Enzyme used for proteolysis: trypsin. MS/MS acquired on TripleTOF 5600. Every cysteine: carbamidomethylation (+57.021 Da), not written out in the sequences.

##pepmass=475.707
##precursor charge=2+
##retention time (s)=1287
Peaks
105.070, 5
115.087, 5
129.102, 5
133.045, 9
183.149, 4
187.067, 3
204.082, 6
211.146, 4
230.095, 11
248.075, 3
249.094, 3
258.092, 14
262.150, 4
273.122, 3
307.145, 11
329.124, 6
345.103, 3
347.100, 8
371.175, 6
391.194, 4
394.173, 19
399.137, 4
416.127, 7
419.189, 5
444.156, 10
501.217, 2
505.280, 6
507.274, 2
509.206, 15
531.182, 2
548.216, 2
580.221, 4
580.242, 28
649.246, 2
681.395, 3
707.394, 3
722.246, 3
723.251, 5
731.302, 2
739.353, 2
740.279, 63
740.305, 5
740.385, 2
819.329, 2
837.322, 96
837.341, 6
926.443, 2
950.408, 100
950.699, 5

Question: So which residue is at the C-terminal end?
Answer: Lysine (K).

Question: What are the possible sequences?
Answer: LPCADSCK
How sure: 0.99

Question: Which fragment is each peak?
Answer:
129.102: y1-H2O
133.045: Imm-C(cam)
183.149: a2
211.146: b2
230.095: internal PC-CO
258.092: internal PC
307.145: y2
371.175: b3
394.173: y3
444.156: internal PCAD
509.206: y4
580.242: y5
722.246: y6-H2O
723.251: y6-NH3
740.279: y6
837.322: y7
950.408: p

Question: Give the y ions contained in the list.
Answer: y2, y3, y4, y5, y6 and y7.